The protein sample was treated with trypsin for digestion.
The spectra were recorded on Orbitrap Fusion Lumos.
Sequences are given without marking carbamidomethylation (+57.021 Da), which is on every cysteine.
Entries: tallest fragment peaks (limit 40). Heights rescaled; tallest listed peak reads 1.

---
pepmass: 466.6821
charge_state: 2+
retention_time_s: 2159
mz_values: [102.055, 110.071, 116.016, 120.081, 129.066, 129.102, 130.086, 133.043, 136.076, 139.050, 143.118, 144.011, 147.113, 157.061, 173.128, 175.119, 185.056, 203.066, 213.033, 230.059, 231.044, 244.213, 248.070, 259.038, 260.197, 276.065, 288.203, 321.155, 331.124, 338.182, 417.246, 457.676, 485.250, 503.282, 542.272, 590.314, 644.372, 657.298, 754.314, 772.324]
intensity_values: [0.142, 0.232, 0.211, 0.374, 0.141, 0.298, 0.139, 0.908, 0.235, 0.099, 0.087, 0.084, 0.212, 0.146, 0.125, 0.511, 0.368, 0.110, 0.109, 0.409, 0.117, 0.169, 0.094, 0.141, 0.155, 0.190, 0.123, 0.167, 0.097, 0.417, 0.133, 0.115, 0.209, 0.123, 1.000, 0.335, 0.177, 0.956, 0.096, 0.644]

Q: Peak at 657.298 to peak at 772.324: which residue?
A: The gap comes to 115.026. The residue that fits is aspartate (D), residue mass 115.027.

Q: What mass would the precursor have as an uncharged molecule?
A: M = (m/z − 1.00728) × 2 = 931.350 Da.

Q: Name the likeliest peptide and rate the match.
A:
#1 CDDGFYR, probability 0.99

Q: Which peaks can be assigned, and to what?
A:
  120.081 Imm-F
  133.043 a1
  136.076 Imm-Y
  175.119 y1
  248.070 a2
  276.065 b2
  321.155 y2-NH3
  338.182 y2
  457.676 prec-H2O++
  485.250 y3
  542.272 y4
  657.298 y5
  754.314 y6-H2O
  772.324 y6